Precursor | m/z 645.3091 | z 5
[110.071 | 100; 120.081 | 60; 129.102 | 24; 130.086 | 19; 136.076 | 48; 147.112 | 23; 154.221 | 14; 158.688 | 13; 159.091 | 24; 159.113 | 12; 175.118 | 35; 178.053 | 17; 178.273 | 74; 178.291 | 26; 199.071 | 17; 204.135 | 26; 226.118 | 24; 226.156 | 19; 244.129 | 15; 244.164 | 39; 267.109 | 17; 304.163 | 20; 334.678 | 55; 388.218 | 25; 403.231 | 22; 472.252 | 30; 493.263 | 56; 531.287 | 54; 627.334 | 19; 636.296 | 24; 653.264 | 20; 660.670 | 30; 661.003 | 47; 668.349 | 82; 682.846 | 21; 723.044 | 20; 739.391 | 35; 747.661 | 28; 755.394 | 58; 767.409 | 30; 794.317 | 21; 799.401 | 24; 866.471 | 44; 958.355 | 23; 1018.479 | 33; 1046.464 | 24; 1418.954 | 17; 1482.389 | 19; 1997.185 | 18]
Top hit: DDEHGVASM(ox)VSVHVEHPQEASVVVHQVER, 90%
Mods: oxidation on M9
Formula: C135H212N42O48S
Calculated monoisotopic mass: 3221.5160 Da
Matched intensity: 46%
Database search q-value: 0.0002
Protein: Latent-transforming growth factor beta-binding protein 4 (LTBP4, Q8N2S1)
Residues whose order the peaks leave open: D1-V6, A7-M9, V10-V12, H13-H16, P17-V22
Peak annotations:
110.071 H immonium
175.118 y1
226.118 int PQ
267.109 int EH
304.163 y2
334.678 y5++
403.231 y3
493.263 y13+++
531.287 y4
653.264 b6
660.670 y17+++
661.003 y17+++ isotope
668.349 y5
739.391 y13++
767.409 y6
799.401 y14-NH3++
866.471 y7
958.355 b9

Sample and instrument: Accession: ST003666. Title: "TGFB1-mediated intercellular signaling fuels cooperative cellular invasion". The biological source of the sample is Homo sapiens. Experimental condition: material: conditioned medium; strain: follower subpopulation. Proteolysis: trypsin. Fragmentation was carried out by HCD, with Thermo Orbitrap Fusion Lumos Tribrid as the instrument.